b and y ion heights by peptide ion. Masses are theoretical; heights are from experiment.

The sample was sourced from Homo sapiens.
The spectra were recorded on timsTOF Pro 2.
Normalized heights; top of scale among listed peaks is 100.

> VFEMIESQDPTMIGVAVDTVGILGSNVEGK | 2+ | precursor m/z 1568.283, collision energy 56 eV
749.35 = 100 [b(6)]
1578.72 = 78 [b(14)]
333.18 = 67 [y(3)]
507.23 = 62 [b(4)]
964.44 = 51 [b(8)]
1288.67 = 49 [y(13)]
1677.79 = 49 [b(15)]
1173.65 = 38 [y(12)]
620.31 = 36 [b(5)]
633.32 = 36 [y(6)]
1458.78 = 36 [y(15)]
1614.87 = 34 [y(17)]
690.34 = 33 [y(7)]
1387.74 = 33 [y(14)]
1557.85 = 33 [y(16)]
1079.47 = 30 [b(9)]
1072.60 = 29 [y(11)]
1521.70 = 16 [b(13)]
973.53 = 15 [y(10)]
803.43 = 14 [y(8)]
1277.57 = 14 [b(11)]
1408.61 = 14 [b(12)]

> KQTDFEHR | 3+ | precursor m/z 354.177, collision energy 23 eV
441.22 = 100 [y(3)]
588.29 = 72 [y(4)]
312.18 = 47 [y(2)]
473.24 = 40 [b(4)]
703.32 = 25 [y(5)]
804.36 = 19 [y(6)]

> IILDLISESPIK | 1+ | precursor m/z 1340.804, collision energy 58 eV
660.36 = 100 [y(6)]
455.29 = 80 [b(4)]
681.45 = 79 [b(6)]
984.56 = 55 [b(9)]
568.37 = 47 [b(5)]
444.28 = 27 [y(4)]
1001.55 = 25 [y(9)]
886.52 = 22 [y(8)]
1194.70 = 21 [b(11)]
897.53 = 20 [b(8)]
768.49 = 19 [b(7)]
773.44 = 9 [y(7)]